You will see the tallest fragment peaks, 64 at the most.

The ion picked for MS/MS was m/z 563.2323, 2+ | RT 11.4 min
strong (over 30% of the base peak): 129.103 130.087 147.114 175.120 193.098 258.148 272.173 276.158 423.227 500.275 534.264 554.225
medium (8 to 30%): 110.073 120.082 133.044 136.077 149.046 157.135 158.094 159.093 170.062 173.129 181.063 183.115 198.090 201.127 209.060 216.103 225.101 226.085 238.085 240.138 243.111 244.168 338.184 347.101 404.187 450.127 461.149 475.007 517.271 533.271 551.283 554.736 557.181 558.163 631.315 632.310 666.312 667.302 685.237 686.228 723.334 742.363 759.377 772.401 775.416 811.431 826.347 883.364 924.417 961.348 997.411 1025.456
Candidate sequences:
  QNC(cam)D(cam)QFEK	probable
Formula: C45H68N14O18S
Calculated mass: 1124.4557 Da
Precursor error: -5.0 ppm
Annotation:
147.114 y1
129.103 y1-H2O
258.148 y2-H2O
423.227 y3
276.158 y2
554.225 p-H2O++
130.087 y1-NH3
534.264 y4-NH3
554.736 p-NH3++
883.364 y6
120.082 Imm-F
685.237 b5-H2O
723.334 y5
551.283 y4
997.411 y7
133.044 Imm-C(cam)
226.085 b2-NH3
225.101 b2-H2O
243.111 b2
686.228 b5-NH3
557.181 b4-H2O
533.271 y4-H2O
558.163 b4-NH3
461.149 int. C(cam)D(cam)Q
961.348 b7-H2O

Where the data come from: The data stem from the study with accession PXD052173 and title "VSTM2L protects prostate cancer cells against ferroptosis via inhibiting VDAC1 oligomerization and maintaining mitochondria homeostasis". The sample was prepared from Homo sapiens. The study asks how VSTM2L regulates ferroptosis in prostate cancer cells through VDAC1. Flag-tagged VDAC1 or VSTM2L was immunoprecipitated from overexpressing LNCaP cells and co-precipitated proteins were identified by mass spectrometry. Experimental condition: strain: LNCaP; material: cells; health: prostate cancer; genotype: overexpression of 3xFlag-VSTM2L; treatment: anti-Flag pull-down of VSTM2L; extract: anti-Flag immunoprecipitate, gel bands. Digested with trypsin. Instrument used: Q Exactive HF. Fragmentation used: HCD.